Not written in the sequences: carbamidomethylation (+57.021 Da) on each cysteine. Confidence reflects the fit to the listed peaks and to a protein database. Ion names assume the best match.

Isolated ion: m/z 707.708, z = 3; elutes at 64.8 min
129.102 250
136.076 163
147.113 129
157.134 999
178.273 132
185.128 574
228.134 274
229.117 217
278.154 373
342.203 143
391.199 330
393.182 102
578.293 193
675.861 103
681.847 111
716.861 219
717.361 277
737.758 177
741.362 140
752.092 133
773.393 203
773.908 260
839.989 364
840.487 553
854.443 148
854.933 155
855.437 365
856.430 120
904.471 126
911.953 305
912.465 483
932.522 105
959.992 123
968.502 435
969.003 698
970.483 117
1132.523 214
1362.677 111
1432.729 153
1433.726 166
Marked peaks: 147.113 y1 +K, 278.154 y2 +M, 393.182 y3 +D, 578.293 y5 +GK, 741.362 y6 +Y, 854.443 y7 +L, 1132.523 y9 +YD, 1432.729 y12 +ATK, 716.861 y12++, 773.393 y13++ +I, 854.933 y14++ +Y, 911.953 y15++ +N, 968.502 y16++ +L, 185.128 b2 +AI, 129.102 y1-H2O, 959.992 y16-NH3++, 157.134 a2, 228.134 internal LN, 229.117 internal DL, 391.199 internal LNY, 136.076 immonium Y, 717.361 y12++ 13C, 855.437 y14++ 13C, 969.003 y16++ 13C, 1433.726 y12 13C
Peptide candidates:
1) AILNYIATKYDLYGKDMK with an M+1 precursor	high
Modified residues: none
Elemental formula: C98H154N22O28S
Intensity explained: 70%
Order not shown by the fragments: A1-I2, A7-K9, Y10-D11, G14-K15

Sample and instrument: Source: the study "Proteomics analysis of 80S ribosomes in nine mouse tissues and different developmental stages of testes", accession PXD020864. Source species: Mus musculus. Sample details: material: kidney; time: adult; extract: 80S ribosome (monosome) proteins. The protease used was trypsin. Fragment spectra were generated by HCD and measured on Orbitrap Fusion Lumos.